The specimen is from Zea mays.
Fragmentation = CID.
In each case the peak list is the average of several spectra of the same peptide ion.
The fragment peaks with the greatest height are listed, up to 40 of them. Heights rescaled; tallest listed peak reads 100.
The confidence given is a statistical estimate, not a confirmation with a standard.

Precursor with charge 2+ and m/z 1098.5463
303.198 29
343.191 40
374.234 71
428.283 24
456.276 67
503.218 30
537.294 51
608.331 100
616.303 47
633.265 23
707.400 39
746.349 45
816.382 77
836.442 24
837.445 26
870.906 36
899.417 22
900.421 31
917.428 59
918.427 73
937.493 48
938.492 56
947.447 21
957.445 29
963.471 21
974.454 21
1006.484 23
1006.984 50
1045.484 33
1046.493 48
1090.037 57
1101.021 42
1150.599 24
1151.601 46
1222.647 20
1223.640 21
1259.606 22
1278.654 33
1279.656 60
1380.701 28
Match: AISALC(+57.02)EATGAN(+0.98)VTEVAYAVGK
Probability: 0.99
PTMs: carbamidomethylation on C6 and deamidation on N12
Elemental formula: C94H154N24O34S
Bond coverage: 15 of 21
Residues the ladder does not order: A1-I2, S3-A4, E7-A8, N12-V13, V20-K22
Fragment assignments: {"y3": 303.20, "y4": 374.23, "y5": 537.29, "y6": 608.33, "y7": 707.40, "y8": 836.44, "y9": 937.49, "y11": 1151.60, "y12": 1222.65, "y13": 1279.66, "y14": 1380.70, "y17²⁺": 870.91, "y20²⁺": 1006.48, "b4": 343.19, "b5": 456.28, "b6": 616.30, "b8": 816.38, "b9": 917.43, "b10": 974.45, "b11": 1045.48, "b13": 1259.61, "y18-H2O²⁺": 918.43, "b9-H2O": 899.42, "a5": 428.28, "precursor-NH3²⁺": 1090.04, "y9 M+1": 938.49, "y20²⁺ M+1": 1006.98, "y12 M+1": 1223.64}